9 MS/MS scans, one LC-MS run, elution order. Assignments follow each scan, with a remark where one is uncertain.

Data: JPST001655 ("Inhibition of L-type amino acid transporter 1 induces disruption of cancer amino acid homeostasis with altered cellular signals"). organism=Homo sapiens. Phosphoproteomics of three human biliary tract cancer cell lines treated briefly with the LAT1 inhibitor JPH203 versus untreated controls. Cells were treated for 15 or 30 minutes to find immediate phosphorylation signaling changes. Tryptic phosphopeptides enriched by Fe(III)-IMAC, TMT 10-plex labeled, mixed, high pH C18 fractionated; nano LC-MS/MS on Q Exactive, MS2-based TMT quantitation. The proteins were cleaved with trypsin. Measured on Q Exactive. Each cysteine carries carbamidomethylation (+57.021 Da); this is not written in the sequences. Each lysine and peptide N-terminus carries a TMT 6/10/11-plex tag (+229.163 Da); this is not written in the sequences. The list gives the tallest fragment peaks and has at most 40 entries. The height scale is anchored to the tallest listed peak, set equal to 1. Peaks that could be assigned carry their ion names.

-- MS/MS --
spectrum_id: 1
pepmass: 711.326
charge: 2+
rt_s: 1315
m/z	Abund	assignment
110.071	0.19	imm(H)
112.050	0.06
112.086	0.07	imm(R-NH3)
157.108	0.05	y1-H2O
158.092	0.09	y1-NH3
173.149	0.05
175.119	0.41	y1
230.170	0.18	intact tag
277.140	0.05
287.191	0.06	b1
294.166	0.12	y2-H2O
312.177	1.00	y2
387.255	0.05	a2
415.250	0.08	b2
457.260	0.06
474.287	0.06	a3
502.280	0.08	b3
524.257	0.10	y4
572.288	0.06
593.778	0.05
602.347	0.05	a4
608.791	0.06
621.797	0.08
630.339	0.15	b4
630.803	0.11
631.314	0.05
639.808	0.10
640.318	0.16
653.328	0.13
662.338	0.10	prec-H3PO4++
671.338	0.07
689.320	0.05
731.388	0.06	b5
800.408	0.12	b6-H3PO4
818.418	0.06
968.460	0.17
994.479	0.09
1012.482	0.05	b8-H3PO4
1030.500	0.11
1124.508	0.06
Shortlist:
  GQSQTS[Phospho]PDHR, firm
Share of listed intensity explained: 65%; Cleavages seen: 8 of 9; Protein match: Serine/arginine repetitive matrix protein 2 (SRRM2, Q9UQ35)

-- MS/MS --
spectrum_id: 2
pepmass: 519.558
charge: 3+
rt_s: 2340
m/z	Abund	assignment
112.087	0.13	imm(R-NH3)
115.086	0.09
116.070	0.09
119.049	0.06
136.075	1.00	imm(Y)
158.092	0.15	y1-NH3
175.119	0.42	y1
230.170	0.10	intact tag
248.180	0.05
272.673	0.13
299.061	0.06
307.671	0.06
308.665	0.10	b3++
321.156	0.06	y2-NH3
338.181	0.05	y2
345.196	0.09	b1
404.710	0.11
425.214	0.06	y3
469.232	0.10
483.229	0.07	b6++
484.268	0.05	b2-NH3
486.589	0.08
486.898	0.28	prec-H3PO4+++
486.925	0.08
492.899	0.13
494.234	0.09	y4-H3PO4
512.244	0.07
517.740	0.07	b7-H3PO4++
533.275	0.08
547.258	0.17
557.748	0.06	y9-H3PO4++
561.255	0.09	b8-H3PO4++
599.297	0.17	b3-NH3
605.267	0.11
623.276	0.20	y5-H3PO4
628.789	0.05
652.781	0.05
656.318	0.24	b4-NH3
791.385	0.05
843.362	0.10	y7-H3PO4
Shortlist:
  DRDGYES[Phospho]SYR, good
Share of listed intensity explained: 69%; Cleavages seen: 6 of 9; Protein match: E3 ubiquitin-protein ligase Topors (TOPORS, Q9NS56)

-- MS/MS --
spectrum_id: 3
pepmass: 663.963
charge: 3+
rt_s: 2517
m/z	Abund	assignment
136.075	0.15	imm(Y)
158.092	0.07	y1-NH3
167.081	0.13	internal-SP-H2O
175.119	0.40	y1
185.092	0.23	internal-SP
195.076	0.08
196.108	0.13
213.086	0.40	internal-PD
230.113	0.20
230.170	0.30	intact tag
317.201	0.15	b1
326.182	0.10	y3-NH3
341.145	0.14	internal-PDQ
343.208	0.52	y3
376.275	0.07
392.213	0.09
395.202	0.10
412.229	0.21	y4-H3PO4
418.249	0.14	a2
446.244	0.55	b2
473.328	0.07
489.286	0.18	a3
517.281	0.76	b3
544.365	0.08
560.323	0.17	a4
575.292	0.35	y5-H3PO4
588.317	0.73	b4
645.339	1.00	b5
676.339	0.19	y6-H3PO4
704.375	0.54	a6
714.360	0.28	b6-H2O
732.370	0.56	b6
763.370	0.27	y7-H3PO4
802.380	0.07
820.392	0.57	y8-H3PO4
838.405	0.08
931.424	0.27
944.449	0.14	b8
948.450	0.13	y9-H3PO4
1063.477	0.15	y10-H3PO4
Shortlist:
  SEAAGSPDQGSTYS[Phospho]PAR, firm
Share of listed intensity explained: 88%; Cleavages seen: 9 of 16; Protein match: Chloride channel CLIC-like protein 1 (CLCC1, Q96S66)

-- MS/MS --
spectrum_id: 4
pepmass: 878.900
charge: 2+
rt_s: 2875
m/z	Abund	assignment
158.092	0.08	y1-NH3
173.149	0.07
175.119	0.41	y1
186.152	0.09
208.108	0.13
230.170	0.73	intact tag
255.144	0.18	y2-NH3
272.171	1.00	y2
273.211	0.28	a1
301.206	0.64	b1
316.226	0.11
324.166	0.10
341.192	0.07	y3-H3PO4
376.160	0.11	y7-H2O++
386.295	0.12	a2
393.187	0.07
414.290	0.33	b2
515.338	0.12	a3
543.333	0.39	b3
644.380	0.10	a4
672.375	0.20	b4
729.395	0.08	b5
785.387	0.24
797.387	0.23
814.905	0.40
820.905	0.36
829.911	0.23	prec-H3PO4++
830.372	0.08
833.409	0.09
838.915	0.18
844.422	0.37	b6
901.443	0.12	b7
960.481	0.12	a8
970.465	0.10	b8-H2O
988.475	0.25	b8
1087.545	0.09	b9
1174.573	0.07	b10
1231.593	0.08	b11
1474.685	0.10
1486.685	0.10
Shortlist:
  ALEEGDGSVSGSS[Phospho]PR, firm
Share of listed intensity explained: 73%; Cleavages seen: 13 of 14; Protein match: Formin-binding protein 4 (FNBP4, Q8N3X1)

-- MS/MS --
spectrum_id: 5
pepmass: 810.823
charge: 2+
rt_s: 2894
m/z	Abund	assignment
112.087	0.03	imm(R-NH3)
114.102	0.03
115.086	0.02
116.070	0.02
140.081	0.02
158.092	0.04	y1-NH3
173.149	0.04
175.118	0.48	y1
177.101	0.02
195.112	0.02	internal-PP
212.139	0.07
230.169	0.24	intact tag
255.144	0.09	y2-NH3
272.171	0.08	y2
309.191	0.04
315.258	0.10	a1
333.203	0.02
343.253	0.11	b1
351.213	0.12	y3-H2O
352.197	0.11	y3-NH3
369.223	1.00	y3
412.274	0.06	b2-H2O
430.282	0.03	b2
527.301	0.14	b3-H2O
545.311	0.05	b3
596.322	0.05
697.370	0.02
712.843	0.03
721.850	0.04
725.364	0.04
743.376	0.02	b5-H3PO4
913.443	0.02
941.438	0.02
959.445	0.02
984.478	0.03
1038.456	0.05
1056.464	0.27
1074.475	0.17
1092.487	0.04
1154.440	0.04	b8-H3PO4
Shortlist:
  ISDS[Phospho]ES[Phospho]EDPPR, good
  IS[Phospho]DSES[Phospho]EDPPR, speculative
Share of listed intensity explained: 72%; Cleavages seen: 6 of 10; Protein match: Protein IWS1 homolog (IWS1, Q96ST2)

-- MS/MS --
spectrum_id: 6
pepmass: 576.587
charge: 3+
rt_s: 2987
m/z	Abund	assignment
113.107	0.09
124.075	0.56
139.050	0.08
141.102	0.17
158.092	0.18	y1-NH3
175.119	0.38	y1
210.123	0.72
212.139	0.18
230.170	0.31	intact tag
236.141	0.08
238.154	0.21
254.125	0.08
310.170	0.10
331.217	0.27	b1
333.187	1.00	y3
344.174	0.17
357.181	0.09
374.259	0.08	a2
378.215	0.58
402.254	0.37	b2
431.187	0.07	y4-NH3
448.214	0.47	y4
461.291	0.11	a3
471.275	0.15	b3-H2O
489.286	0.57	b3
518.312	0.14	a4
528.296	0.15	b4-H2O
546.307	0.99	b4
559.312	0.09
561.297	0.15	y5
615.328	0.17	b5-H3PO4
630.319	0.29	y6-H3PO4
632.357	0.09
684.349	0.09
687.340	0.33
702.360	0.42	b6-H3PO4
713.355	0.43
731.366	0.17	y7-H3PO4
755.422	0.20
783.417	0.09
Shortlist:
  TASGS[Phospho]SVTS[Phospho]LDGTR, tentative
  TASGSS[Phospho]VTS[Phospho]LDGTR, tentative
Protein match: Protein NDRG1 (NDRG1, Q92597)

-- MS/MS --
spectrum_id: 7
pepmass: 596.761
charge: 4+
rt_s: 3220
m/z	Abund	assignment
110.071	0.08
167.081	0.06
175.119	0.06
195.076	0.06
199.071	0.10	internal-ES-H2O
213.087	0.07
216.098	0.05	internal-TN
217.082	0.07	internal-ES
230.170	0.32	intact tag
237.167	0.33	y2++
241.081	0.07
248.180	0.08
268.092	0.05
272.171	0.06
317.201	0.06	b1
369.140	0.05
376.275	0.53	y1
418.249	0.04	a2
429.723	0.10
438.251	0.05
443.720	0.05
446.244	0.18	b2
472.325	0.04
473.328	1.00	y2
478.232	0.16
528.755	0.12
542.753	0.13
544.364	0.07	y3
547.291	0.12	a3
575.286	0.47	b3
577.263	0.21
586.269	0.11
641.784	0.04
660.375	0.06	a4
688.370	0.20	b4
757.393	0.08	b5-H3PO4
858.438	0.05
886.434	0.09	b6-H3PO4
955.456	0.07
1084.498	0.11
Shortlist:
  SEEIS[Phospho]ESES[Phospho]EETNAPK, speculative
  SEEIS[Phospho]ES[Phospho]ESEETNAPK, speculative
  SEEIS[Phospho]ESESEET[Phospho]NAPK, speculative
Protein match: Atrophin-1 (ATN1, P54259)

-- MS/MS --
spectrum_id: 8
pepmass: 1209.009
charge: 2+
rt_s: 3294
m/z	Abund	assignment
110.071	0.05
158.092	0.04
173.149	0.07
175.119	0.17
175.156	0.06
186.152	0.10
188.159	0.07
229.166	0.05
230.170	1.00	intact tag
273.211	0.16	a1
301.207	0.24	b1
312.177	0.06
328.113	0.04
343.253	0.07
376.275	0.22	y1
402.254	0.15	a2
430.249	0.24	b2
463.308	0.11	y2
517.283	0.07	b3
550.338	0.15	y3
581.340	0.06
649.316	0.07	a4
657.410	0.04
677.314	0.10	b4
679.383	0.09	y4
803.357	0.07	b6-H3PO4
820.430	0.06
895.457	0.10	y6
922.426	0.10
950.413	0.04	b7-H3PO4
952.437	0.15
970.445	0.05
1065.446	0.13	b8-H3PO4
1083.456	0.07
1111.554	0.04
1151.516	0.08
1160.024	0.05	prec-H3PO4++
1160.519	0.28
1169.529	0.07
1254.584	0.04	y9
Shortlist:
  AESCGS[Phospho]FDETESEESSK, good
Share of listed intensity explained: 63%; Cleavages seen: 10 of 16; Protein match: Sorting nexin-24 (SNX24, Q9Y343)

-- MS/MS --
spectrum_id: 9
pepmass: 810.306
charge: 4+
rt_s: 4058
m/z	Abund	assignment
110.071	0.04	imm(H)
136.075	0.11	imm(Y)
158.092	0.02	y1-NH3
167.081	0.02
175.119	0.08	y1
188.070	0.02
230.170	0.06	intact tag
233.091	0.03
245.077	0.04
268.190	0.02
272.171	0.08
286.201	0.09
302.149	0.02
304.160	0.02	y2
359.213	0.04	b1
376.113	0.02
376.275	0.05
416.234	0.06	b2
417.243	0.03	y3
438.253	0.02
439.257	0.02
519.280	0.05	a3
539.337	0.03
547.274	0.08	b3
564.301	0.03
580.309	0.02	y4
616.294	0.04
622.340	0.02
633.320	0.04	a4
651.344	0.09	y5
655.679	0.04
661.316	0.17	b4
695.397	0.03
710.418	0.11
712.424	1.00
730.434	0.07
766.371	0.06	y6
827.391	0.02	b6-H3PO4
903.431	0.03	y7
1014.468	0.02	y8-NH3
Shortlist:
  EGMNPS[Phospho]YDEYADS[Phospho]DEDQHDAYLER, speculative
  EGMNPS[Phospho]YDEY[Phospho]ADSDEDQHDAYLER, speculative
  EGMNPS[Phospho]Y[Phospho]DEYADSDEDQHDAYLER, speculative
  EGMNPSYDEY[Phospho]ADS[Phospho]DEDQHDAYLER, speculative